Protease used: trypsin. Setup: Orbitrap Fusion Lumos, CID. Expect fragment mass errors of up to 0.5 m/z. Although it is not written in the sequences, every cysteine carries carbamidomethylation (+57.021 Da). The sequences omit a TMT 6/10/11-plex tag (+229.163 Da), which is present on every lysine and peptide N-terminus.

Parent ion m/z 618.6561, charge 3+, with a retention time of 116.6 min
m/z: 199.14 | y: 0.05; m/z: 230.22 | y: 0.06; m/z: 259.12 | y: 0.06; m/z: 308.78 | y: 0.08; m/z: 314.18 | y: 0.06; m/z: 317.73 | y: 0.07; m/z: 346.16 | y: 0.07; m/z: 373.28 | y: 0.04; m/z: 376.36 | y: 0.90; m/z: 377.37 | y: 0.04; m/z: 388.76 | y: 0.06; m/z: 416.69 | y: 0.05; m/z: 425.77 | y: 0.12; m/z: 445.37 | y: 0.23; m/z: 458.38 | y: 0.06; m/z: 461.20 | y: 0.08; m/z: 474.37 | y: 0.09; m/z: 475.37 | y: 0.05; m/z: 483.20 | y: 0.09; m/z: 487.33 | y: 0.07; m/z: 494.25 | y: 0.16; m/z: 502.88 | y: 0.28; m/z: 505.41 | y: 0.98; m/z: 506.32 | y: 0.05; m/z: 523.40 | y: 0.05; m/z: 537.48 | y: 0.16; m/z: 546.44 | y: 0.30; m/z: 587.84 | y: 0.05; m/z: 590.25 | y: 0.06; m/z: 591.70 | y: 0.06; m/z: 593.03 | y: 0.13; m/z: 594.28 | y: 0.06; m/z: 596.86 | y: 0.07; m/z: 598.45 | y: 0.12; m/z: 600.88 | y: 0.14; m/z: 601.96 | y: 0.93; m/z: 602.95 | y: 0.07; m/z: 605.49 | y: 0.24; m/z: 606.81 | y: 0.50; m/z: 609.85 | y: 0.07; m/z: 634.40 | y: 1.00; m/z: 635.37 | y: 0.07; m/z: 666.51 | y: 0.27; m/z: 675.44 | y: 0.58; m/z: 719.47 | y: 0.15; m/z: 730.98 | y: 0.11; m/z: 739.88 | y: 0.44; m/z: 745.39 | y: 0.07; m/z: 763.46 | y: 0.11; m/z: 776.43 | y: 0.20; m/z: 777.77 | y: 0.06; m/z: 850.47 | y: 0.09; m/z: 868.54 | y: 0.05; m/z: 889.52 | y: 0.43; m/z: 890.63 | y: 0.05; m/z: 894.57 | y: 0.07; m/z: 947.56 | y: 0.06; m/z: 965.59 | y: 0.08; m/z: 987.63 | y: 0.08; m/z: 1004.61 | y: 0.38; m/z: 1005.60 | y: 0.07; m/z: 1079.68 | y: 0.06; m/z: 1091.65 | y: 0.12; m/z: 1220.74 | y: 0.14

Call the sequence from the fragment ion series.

Taking the precursor at m/z 618.6561 with its charge of 3+, we get a neutral mass of 1852.946 Da.

y series, C-terminal end first, starting from the mass of water plus a proton (19.018):
y1 376.36: +357.34 = K(+229.16)
y2 505.41: +129.05 = E
y3 634.40: +128.99 = E
y4 763.46: +129.06 = E
y5 850.47: +87.01 = S
y6 965.59: +115.12 = D
Spacing between the final y ion and MH+: 888.36 = an open gap

We read the b series from the N-terminus, starting from a proton (1.007):
b2 458.38: +457.37 = a gap, perhaps D + L/I, or E + V, or M + P, or N + N, after taking off the terminal +229.16
b3 605.49: +147.11 = F
b4 719.47: +113.98 = N
b5 776.43: +56.96 = G
b6 889.52: +113.09 = L/I
b7 1004.61: +115.09 = D
b8 1091.65: +87.04 = S
b9 1220.74: +129.09 = E
Last b ion to whole peptide (MH+, less water): 615.20 = an open gap

These steps get as far as <gap 457.37>FNGLDSEEEK, leaving the gaps open. Read L as L or I.

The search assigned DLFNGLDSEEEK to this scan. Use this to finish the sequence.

Gap 457.37 -> (+229.16)-DL (457.274)
Total: 1852.946 Da calculated, 1852.946 Da from the precursor.

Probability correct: 99%
Identified fragments:
| m/z | ion |
|---|---|
| 376.36 | y1 |
| 505.41 | y2 |
| 634.40 | y3 |
| 317.73 | y3++ |
| 763.46 | y4 |
| 850.47 | y5 |
| 425.77 | y5++ |
| 965.59 | y6 |
| 483.20 | y6++ |
| 458.38 | b2 |
| 605.49 | b3 |
| 719.47 | b4 |
| 776.43 | b5 |
| 889.52 | b6 |
| 445.37 | b6++ |
| 1004.61 | b7 |
| 502.88 | b7++ |
| 1091.65 | b8 |
| 546.44 | b8++ |
| 1220.74 | b9 |
| 675.44 | b10++ |
| 739.88 | b11++ |
| 487.33 | y2-H2O |
| 745.39 | y4-H2O |
| 947.56 | y6-H2O |
| 474.37 | y6-H2O++ |
| 537.48 | b8-H2O++ |
| 601.96 | b9-H2O++ |
| 666.51 | b10-H2O++ |
| 730.98 | b11-H2O++ |
| 377.37 | y1 isotope |
| 506.32 | y2 isotope |
| 635.37 | y3 isotope |
| 890.63 | b6 isotope |
| 1005.60 | b7 isotope |